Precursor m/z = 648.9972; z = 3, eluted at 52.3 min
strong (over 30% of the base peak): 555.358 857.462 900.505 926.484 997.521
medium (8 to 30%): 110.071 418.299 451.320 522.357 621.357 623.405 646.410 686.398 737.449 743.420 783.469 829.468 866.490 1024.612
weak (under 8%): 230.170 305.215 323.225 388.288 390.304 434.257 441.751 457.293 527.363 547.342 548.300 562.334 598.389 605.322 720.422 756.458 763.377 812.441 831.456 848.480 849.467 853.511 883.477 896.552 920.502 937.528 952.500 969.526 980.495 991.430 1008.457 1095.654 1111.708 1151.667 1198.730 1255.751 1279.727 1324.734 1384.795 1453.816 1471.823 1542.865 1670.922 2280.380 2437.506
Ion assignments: {"y1 +K[TMTpro]": 451.320, "y2 +A": 522.357, "y3 +T": 623.405, "y4 +N": 737.449, "y5 +E": 866.490, "y6 +A": 937.528, "b1 +[TMTpro]-I": 418.299, "b2 +H": 555.358, "b3 +M": 686.398, "b4 +G": 743.420, "b5 +N": 857.462, "b6 +C[Trioxidation]": 1008.457, "y4-NH3": 720.422, "y5-H2O": 848.480, "y5-NH3": 849.467, "y6-NH3": 920.502, "b6-NH3": 991.430, "a1": 390.304, "a2": 527.363, "a5": 829.468, "imm H": 110.071, "intact tag": 305.215}
Sequence: [TMTpro]-IHMGNC[Trioxidation]AENTAK[TMTpro] [90%]
Formula: C67[13C]14H135N19[15N]4O27S2 | Monoisotopic mass: 1943.9690 Da | Cleavages seen: 11 of 11 | Protein match: Acetyl-CoA acetyltransferase, mitochondrial (Acat1, P17764) | Protein positions: 188-199 | Measured neutral mass: 1943.970 Da | Order taken from the database: none

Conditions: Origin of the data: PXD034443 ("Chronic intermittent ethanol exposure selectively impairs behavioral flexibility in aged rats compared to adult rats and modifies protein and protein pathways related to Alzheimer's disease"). Organism(s): Rattus norvegicus. Sample conditions: material: hippocampus; time: young adult (8 weeks old at start); tmt mix: ethanol gavage and water gavage rats; fraction: 1. The protein sample was treated with trypsin for digestion. The measurements were made on Q Exactive HF.